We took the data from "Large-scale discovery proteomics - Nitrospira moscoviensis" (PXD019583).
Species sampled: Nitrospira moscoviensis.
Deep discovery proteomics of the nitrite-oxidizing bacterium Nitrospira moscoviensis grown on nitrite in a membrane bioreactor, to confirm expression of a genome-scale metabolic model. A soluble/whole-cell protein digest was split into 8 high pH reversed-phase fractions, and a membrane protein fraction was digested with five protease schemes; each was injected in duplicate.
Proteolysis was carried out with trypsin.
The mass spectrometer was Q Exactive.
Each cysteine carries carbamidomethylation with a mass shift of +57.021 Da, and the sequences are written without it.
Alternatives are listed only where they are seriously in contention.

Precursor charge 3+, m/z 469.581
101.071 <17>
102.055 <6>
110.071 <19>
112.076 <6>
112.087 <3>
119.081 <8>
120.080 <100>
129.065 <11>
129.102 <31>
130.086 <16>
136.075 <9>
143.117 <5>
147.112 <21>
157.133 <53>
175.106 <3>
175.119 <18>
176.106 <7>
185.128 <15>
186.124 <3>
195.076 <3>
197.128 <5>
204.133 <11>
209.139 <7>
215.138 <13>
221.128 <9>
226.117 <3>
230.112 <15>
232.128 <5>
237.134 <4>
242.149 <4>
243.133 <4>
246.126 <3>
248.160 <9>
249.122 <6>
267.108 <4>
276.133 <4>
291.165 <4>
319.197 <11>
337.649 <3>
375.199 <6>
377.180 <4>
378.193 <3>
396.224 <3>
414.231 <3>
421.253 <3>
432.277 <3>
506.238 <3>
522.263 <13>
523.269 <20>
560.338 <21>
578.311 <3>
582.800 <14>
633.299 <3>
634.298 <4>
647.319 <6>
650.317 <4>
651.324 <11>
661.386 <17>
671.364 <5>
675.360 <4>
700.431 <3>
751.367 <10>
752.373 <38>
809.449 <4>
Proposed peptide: IEGFERPVTSSGK
ID confidence: 99%
Alternatives: nothing close
Modified residues: none
Calculated monoisotopic mass: 1405.7201 Da
Explained intensity: 35%
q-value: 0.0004
Source protein: Putative Outer membrane lipoprotein carrier protein LolA (NITMOv2_0491, A0A0K2G8L8)
Stretches of unproven order: G3-R6, V8-T9
Peak assignments: 102.055 [imm E] | 112.087 [imm R-NH3] | 120.080 [imm F] | 129.102 [y1-H2O] | 130.086 [y1-NH3] | 147.112 [y1] | 186.124 [y2-H2O] | 204.133 [y2] | 215.138 [a2] | 243.133 [b2] | 291.165 [y3] | 378.193 [y4] | 578.311 [y6] | 582.800 [y11^2] | 647.319 [y12^2] | 675.360 [y7]
Probably mixed in: AITQFAER [z=2] - 175.119 [y1] | 185.128 [b2] | 375.199 [y3] | 414.231 [b4] | 522.263 [y4] | 650.317 [y5] | 751.367 [y6]